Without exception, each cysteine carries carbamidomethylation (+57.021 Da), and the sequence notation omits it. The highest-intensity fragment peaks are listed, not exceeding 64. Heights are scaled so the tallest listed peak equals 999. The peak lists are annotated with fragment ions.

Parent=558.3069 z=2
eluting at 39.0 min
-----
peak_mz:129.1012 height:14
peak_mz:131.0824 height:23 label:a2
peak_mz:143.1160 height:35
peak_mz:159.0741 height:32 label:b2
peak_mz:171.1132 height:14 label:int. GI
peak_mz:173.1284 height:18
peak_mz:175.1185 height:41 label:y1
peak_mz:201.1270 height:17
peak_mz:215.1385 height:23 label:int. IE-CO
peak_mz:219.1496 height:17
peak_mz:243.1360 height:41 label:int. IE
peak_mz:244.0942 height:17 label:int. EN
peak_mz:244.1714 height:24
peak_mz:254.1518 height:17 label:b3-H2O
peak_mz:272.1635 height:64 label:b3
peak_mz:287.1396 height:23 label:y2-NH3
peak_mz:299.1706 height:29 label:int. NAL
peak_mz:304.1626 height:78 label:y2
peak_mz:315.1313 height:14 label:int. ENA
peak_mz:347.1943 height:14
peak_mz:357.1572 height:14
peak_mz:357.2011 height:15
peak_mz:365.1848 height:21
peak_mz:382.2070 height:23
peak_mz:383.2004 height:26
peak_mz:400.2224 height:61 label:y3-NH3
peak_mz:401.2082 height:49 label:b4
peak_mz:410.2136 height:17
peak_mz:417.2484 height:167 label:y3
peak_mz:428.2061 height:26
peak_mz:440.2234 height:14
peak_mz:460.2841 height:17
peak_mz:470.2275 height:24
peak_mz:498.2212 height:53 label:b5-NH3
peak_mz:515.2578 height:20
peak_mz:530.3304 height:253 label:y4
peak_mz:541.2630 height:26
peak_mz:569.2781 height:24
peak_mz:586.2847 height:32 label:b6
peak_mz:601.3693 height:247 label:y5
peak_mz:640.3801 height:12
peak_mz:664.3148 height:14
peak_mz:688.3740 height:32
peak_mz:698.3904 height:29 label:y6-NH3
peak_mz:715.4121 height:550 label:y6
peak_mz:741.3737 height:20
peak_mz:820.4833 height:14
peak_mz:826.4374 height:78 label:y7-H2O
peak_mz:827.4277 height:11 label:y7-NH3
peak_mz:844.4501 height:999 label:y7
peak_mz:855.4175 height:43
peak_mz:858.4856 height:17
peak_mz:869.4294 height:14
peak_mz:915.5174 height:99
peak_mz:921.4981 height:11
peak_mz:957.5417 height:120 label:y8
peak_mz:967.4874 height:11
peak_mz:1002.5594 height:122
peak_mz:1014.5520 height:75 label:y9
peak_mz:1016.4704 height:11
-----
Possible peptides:
- TGIENALLER [0.99]
Modified residues: none
Mass error: +0.9 ppm
Matched intensity: 79%
Bonds covered: 9 of 9
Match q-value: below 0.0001
Precursor neutral mass: 1114.599 Da
Order taken from the database: none

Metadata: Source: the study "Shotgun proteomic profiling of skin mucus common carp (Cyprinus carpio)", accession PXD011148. The origin of the sample is Cyprinus carpio. Sample conditions: material: skin mucus; treatment: non-exposed control; group: non-exposed control. The protease used was trypsin. Measured on TripleTOF 5600.